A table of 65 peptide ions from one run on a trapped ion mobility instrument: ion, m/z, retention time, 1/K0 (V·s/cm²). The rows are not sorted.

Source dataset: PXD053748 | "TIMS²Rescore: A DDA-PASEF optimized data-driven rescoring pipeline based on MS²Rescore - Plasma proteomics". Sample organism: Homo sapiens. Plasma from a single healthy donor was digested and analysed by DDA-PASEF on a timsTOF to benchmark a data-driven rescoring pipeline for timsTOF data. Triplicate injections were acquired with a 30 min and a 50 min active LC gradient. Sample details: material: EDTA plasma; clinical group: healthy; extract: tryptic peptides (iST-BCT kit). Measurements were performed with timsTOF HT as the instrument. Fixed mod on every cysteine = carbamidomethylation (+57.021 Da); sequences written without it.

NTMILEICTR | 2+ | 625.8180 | 25.9 min | 0.924
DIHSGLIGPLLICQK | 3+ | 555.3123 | 30.5 min | 0.854
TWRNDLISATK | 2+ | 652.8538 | 19.8 min | 0.933
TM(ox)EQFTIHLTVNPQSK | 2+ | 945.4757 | 24.5 min | 1.177
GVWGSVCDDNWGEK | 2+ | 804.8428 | 24.6 min | 1.011
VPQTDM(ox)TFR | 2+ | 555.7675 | 14.6 min | 0.888
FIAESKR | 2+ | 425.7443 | 9.3 min | 0.763
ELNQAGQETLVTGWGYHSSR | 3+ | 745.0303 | 24.0 min | 0.997
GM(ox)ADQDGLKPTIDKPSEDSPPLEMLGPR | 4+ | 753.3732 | 26.0 min | 0.986
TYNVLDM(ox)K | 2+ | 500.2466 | 18.0 min | 0.848
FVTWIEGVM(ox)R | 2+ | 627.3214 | 27.7 min | 0.897
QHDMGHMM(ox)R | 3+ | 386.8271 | 7.6 min | 0.729
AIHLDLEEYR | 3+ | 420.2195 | 23.5 min | 0.747
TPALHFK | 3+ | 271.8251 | 15.9 min | 0.643
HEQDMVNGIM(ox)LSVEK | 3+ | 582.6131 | 23.0 min | 0.860
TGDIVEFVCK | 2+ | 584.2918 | 24.6 min | 0.874
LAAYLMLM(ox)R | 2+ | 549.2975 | 26.7 min | 0.864
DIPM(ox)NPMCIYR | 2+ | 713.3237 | 25.7 min | 0.959
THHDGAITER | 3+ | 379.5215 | 7.0 min | 0.685
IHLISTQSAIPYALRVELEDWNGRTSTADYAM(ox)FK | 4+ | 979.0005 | 31.4 min | 1.103
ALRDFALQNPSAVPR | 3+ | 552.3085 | 23.0 min | 0.872
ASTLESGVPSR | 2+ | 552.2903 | 14.7 min | 0.851
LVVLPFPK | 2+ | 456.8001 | 30.0 min | 0.794
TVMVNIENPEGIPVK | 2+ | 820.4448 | 26.8 min | 1.070
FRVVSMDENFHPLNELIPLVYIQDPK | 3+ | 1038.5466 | 32.4 min | 1.068
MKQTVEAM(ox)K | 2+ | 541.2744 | 7.9 min | 0.841
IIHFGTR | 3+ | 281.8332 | 16.1 min | 0.651
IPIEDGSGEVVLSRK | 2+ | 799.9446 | 20.8 min | 1.090
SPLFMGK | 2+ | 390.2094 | 20.4 min | 0.744
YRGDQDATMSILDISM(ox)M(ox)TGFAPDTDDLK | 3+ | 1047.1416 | 31.3 min | 1.052
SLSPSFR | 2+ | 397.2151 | 17.4 min | 0.742
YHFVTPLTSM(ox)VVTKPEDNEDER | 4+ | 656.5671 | 23.7 min | 0.928
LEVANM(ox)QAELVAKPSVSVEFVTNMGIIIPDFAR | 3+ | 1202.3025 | 33.0 min | 1.174
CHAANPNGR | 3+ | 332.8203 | 2.1 min | 0.679
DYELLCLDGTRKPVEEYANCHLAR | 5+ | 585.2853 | 25.3 min | 0.881
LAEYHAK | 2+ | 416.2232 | 8.4 min | 0.796
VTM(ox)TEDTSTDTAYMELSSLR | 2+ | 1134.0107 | 27.5 min | 1.218
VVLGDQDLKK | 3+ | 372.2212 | 15.2 min | 0.707
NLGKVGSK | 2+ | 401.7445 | 7.8 min | 0.745
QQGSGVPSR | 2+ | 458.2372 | 8.2 min | 0.779
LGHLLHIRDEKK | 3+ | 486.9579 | 12.3 min | 0.730
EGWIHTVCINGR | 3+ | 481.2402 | 22.5 min | 0.821
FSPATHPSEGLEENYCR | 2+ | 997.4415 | 17.8 min | 1.147
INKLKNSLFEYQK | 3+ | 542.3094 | 18.7 min | 0.830
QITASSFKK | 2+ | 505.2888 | 12.5 min | 0.830
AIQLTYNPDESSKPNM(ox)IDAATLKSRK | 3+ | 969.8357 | 20.4 min | 1.041
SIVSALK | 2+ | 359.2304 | 19.2 min | 0.706
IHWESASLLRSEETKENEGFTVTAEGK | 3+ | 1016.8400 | 23.7 min | 1.098
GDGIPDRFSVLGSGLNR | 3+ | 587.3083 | 26.8 min | 0.799
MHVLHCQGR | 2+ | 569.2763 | 8.9 min | 0.889
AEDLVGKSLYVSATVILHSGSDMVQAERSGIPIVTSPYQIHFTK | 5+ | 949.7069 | 32.4 min | 1.120
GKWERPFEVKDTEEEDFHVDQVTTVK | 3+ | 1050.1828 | 22.9 min | 1.018
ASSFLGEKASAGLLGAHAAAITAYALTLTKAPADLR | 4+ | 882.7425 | 32.0 min | 1.150
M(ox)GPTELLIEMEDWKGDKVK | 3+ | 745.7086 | 29.5 min | 0.951
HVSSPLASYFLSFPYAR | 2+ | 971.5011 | 32.1 min | 1.199
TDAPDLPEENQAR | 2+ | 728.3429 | 16.6 min | 0.950
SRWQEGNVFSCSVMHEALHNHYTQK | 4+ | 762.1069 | 22.9 min | 0.966
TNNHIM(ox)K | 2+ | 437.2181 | 2.8 min | 0.751
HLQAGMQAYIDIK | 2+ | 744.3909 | 23.6 min | 1.027
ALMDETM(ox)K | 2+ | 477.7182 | 13.4 min | 0.790
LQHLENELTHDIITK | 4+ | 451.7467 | 22.2 min | 0.764
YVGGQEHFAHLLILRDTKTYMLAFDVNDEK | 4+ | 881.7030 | 30.1 min | 1.024
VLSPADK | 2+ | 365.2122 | 10.7 min | 0.716
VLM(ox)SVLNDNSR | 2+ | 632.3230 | 18.9 min | 0.919
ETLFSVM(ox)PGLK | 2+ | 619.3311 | 26.9 min | 0.904